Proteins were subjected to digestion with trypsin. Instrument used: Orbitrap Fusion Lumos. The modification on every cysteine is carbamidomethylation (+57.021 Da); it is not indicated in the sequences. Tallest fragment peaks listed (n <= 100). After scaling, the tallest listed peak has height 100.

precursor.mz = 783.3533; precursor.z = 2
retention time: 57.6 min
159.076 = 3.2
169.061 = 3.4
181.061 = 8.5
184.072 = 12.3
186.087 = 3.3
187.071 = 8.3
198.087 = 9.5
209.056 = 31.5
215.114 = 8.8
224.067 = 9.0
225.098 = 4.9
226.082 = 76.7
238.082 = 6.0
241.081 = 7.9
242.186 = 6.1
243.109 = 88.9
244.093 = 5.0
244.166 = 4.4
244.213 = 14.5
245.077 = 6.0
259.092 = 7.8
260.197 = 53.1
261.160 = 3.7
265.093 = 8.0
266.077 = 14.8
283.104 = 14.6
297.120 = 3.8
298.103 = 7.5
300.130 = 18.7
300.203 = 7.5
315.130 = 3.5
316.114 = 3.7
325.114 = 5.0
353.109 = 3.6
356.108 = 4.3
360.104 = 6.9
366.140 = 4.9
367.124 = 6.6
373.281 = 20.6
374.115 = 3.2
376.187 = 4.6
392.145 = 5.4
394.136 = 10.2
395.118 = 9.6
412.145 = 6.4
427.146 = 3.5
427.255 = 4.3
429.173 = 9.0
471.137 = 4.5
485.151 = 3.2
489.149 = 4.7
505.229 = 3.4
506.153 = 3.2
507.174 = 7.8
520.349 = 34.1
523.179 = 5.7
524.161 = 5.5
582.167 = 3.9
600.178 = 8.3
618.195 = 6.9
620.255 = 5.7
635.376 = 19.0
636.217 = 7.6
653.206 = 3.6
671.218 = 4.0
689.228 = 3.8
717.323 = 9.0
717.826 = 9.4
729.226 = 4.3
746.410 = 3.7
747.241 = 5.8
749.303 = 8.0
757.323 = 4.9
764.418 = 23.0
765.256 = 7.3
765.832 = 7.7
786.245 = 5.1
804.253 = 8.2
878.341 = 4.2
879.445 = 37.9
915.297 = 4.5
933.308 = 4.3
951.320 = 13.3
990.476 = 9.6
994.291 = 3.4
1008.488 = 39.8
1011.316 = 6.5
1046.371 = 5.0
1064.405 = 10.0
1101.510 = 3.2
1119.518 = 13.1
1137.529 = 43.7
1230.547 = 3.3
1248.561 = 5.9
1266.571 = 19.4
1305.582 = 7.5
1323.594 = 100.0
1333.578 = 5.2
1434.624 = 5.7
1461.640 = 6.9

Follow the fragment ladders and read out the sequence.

In neutral form, the 2+ precursor at m/z 783.3533 has a mass of 1564.692 Da.

From the C-terminus, the y series, with water plus one proton (19.018) as its origin:
y2 260.197: +241.179 = possibly K + L/I
y3 373.281: +113.084 = L/I
y4 520.349: +147.068 = F
y5 635.376: +115.027 = D
y6 764.418: +129.042 = E
y7 879.445: +115.027 = D
y8 1008.488: +129.043 = E
y9 1137.529: +129.041 = E
y10 1266.571: +129.042 = E
y11 1323.594: +57.023 = G
Going from the last y ion to the whole peptide (MH+): 242.11 = possibly N + Q

b fragments, read from the N-terminus, starting with one proton (1.007):
b2 243.109: +242.102 = possibly N + Q
b3 300.130: +57.021 = G
b4 429.173: +129.043 = E

Partial sequence: {242.102}GEEEDEDFL{241.179}. Read L as L or I.

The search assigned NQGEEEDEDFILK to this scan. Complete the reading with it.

- NQ: calculated 242.102, observed 242.102
- LK: calculated 241.179, observed 241.179
Total: 1564.689 Da calculated, 1564.692 Da from the precursor.

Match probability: 99%
Fragment matches: 159.08 = int(GE-CO), 169.06 = int(GE-H2O), 186.09 = int(QG), 187.07 = int(GE), 215.11 = a2, 225.10 = b2-H2O, 226.08 = b2-NH3, 241.08 = int(EE-H2O), 242.19 = y2-H2O, 243.11 = b2, 245.08 = int(ED), 259.09 = int(EE), 260.20 = y2, 261.16 = int(FI), 283.10 = b3-NH3, 297.12 = int(QGE-H2O), 298.10 = int(GEE-H2O), 300.13 = b3, 315.13 = int(QGE), 316.11 = int(GEE), 360.10 = int(DED), 373.28 = y3, 376.19 = int(DFI), 392.15 = int(EDF), 412.15 = b4-NH3, 429.17 = b4, 489.15 = int(EDED), 505.23 = int(EDFI), 507.17 = int(DEDF), 520.35 = y4, 635.38 = y5, 717.32 = y12-H2O 2+, 717.83 = y12-H2O 2+ M+1, 746.41 = y6-H2O, 764.42 = y6, 879.45 = y7, 990.48 = y8-H2O, 1008.49 = y8, 1119.52 = y9-H2O, 1137.53 = y9, 1248.56 = y10-H2O, 1266.57 = y10, 1305.58 = y11-H2O, 1323.59 = y11, 1434.62 = y12-NH3